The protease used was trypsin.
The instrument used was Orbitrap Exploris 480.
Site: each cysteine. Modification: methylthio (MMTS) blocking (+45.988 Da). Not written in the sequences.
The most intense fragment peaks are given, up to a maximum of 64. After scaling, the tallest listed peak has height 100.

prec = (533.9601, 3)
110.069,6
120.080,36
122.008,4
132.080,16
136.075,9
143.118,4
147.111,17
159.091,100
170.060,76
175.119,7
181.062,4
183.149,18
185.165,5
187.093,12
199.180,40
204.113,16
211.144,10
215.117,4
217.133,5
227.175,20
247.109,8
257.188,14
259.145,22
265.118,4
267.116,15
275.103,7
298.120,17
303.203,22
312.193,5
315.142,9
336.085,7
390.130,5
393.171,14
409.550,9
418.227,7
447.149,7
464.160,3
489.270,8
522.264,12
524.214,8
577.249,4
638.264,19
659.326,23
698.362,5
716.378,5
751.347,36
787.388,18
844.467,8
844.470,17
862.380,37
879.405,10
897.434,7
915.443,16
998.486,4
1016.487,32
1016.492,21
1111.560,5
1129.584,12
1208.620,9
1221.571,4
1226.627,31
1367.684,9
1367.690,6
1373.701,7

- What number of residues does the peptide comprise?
  Number of residues: 13.

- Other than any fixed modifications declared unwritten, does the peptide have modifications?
  No, there is none to report.

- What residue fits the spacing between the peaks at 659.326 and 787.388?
  Spacing 128.062 -> glutamine (Q), residue mass 128.059.

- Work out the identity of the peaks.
  y1 +R (175.12), y4 +EAF (522.26), y5 +H (659.33), y6 +Q (787.39), y7 +Q (915.44), y8 +T (1016.49), y9 +L (1129.58), y10 +P (1226.63), y10^3 (409.55), y11 +F (1373.70), b2 +LL (227.18), y7-H2O (897.43), y8-H2O (998.49), y9-H2O (1111.56), y10-H2O (1208.62), a2 (199.18), internal PLT (312.19), imm H (110.07), imm F (120.08)

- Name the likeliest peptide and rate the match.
  LLFPLTQQHEAFR (prob. 99%)